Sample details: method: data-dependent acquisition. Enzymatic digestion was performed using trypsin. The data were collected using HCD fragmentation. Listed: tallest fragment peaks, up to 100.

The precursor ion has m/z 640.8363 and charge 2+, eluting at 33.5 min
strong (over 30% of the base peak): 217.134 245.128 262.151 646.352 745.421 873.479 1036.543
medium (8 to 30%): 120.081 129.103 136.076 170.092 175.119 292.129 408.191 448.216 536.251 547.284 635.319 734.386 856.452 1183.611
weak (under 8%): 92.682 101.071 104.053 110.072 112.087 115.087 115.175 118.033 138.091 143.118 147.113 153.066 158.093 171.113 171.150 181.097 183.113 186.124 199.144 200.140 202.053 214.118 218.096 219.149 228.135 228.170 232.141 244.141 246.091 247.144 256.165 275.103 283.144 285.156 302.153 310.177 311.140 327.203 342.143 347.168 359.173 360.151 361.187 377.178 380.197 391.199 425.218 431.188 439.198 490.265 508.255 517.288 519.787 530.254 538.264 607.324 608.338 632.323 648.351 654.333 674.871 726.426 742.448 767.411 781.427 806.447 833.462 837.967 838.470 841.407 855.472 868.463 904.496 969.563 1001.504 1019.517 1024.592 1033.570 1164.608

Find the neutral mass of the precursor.
1279.658 Da [(m/z − 1.00728) × 2].

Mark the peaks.
175.119  y1 +R
262.151  y2 +S
377.178  y3 +D
448.216  y4 +A
547.284  y5 +V
646.352  y6 +V
745.421  y7 +V
873.479  y8 +Q
1036.543  y9 +Y
1183.611  y10 +F
245.128  b2 +PF
408.191  b3 +Y
536.251  b4 +Q
635.319  b5 +V
734.386  b6 +V
833.462  b7 +V
904.496  b8 +A
1019.517  b9 +D
158.093  y1-NH3
244.141  y2-H2O
360.151  y3-NH3
431.188  y4-NH3
530.254  y5-NH3
855.472  y8-H2O
856.452  y8-NH3
1001.504  b9-H2O
217.134  a2
380.197  a3
508.255  a4
607.324  a5
632.323  precursor-NH3++
143.118  int. VA-CO
171.113  int. VA
171.150  int. VV-CO
199.144  int. VV
200.140  int. QV-CO
228.135  int. QV
283.144  int. FY-CO
292.129  int. YQ
311.140  int. FY
327.203  int. QVV
391.199  int. YQV
439.198  int. FYQ
490.265  int. YQVV
538.264  int. FYQV
101.071  immonium Q
112.087  immonium R-NH3
120.081  immonium F
136.076  immonium Y

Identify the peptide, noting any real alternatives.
{"PFYQVVVADSR": "99%"}

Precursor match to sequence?
+1.5 ppm, based on a calculated m/z of 640.8353.

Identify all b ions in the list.
b2, b3, b4, b5, b6, b7, b8 and b9.

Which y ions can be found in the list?
y1, y2, y3, y4, y5, y6, y7, y8, y9 and y10.

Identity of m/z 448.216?
Assignment for m/z 448.216: y4, i.e. the last 4 residues (ADSR), charge 1+.